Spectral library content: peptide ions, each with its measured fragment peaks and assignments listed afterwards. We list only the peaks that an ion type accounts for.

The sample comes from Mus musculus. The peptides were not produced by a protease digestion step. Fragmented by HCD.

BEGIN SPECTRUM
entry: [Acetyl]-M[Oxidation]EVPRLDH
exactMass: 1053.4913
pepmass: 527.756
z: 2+
| mass/charge | int [%] | Annotation |
| ----- | ----- | ----- |
| 102.056 | 25 | immonium E |
| 110.072 | 31 | immonium H |
| 156.077 | 36 | y1 |
| 190.054 | 100 | b1 |
| 255.098 | 19 | b2-CH4SO |
| 319.097 | 35 | b2 |
| 495.755 | 28 | prec-CH4SO++ |
| 637.343 | 74 | y5 |
| 736.412 | 14 | y6 |
| 865.455 | 31 | y7 |
END SPECTRUM
Match probability: 0.99